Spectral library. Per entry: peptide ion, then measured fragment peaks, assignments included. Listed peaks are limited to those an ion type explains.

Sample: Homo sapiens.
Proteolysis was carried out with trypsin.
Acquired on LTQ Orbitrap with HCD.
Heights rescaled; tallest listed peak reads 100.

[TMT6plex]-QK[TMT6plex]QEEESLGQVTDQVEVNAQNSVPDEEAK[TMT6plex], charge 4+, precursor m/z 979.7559
(101.071 2) [imm Q]
(183.112 2) [internal SL-H2O]
(186.087 4) [internal GQ]
(200.103 2) [internal AQ]
(201.123 2) [internal SL]
(202.082 2) [internal NS]
(213.086 4) [internal PD]
(214.118 2) [internal VN]
(217.082 2) [internal ES]
(229.118 3) [internal VE]
(230.170 7) [intact tag]
(243.108 2) [internal QN]
(244.093 3) [internal DQ]
(285.155 3) [internal GQV]
(314.146 3) [internal NAQ]
(342.128 3) [internal PDE]
(343.160 2) [internal DQV]
(345.140 4) [internal TDQ]
(376.275 15) [y1]
(414.197 2) [internal EVNA]
(444.208 2) [internal QVTD]
(447.312 13) [y2]
(459.241 12) [y6++]
(471.171 2) [internal PDEE]
(551.317 2) [b5++]
(576.354 8) [y3]
(615.838 5) [b6++]
(650.350 2) [b7-H2O++]
(659.355 8) [b7++]
(687.384 3) [y4-H2O]
(705.396 14) [y4]
(706.891 2) [b8-H2O++]
(707.392 2) [b8-H2O++ isotope]
(715.897 12) [b8++]
(744.407 8) [b9++]
(808.436 37) [b10++]
(820.422 8) [y5]
(849.461 2) [b11-NH3++]
(857.970 27) [b11++]
(908.493 9) [b12++]
(917.475 100) [y6]
(957.000 2) [b13-H2O++]
(957.501 4) [b13-NH3++]
(966.007 23) [b13++]
(1016.542 10) [y7]
(1021.026 2) [b14-H2O++]
(1021.531 3) [b14-NH3++]
(1030.036 22) [b14++]
(1071.064 2) [b15-NH3++]
(1079.571 11) [b15++]
(1101.627 2) [b5]
(1103.576 6) [y8]
(1144.092 16) [b16++]
(1193.625 5) [b17++]
(1217.617 5) [y9]
(1230.670 3) [b6]
(1250.649 3) [b18++]
(1286.163 2) [b19++]
(1317.700 2) [b7]
(1328.654 2) [y10-NH3]
(1345.679 2) [y10]
(1430.788 2) [b8]
Match probability: 0.99

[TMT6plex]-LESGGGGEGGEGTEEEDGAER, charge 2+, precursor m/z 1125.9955
(175.119 34) [y1]
(230.170 36) [intact tag]
(287.136 5) [y2-NH3]
(315.259 16) [a1]
(343.253 28) [b1]
(432.219 100) [y4]
(444.301 5) [a2]
(472.295 44) [b2]
(547.247 5) [y5]
(559.328 14) [b3]
(616.348 6) [b4]
(673.371 13) [b5]
(676.288 7) [y6]
(730.393 4) [b6]
(805.331 8) [y7]
(916.455 23) [b8]
(973.475 5) [b9]
(1030.497 6) [b10]
(1092.440 16) [y10]
(1116.979 7) [precursor-H2O++]
(1159.538 14) [b11]
(1335.535 8) [y13]
Match probability: 0.99